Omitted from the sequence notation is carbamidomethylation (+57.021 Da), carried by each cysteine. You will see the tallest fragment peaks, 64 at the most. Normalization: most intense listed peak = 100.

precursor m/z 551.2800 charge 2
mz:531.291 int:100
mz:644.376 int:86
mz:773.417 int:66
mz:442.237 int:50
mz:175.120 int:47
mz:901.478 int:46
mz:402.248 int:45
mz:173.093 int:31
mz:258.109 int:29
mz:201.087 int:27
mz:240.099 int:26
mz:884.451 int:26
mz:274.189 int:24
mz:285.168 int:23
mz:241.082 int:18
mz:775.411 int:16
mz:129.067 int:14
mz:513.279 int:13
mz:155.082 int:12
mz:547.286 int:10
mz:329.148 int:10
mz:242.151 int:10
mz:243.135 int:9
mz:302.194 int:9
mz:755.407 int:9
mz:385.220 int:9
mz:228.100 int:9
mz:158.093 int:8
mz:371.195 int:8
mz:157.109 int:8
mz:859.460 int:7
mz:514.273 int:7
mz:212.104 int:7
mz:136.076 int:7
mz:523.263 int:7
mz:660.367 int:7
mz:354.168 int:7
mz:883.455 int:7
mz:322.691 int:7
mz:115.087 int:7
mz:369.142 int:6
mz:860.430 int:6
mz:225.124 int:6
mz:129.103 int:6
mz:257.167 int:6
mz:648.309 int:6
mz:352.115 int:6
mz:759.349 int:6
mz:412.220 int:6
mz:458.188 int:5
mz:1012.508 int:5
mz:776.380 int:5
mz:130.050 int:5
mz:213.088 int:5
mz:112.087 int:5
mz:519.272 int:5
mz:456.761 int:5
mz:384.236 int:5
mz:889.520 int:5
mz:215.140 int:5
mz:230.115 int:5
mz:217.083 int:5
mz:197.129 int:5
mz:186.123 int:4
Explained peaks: 112.087 (imm(R-NH3)), 157.109 (y1-H2O), 158.093 (y1-NH3), 173.093 (a2), 175.120 (y1), 201.087 (b2), 215.140 (internal EL-CO), 225.124 (internal EL-H2O), 230.115 (internal EQ-CO), 240.099 (internal EQ-H2O), 243.135 (internal EL), 258.109 (internal EQ), 274.189 (y2), 322.691 (y5 2+), 329.148 (b3), 371.195 (internal QEL), 384.236 (y3-H2O), 385.220 (y3-NH3), 402.248 (y3), 442.237 (y7-H2O 2+), 458.188 (b4), 513.279 (y4-H2O), 531.291 (y4), 644.376 (y5), 755.407 (y6-H2O), 773.417 (y6), 884.451 (y7-NH3), 901.478 (y7), 1012.508 (y8-H2O)
Proposed peptide: AEQELEQVR (90%)
Source protein: Stromal interaction molecule 2 (STIM2, Q9P246) | Position in protein: 321-329 | Protein's organism: Homo sapiens | Precursor neutral mass: 1100.545 Da | Order taken from the database: A1-E2

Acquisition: Derived from Homo sapiens. The peptide ions were fragmented by HCD.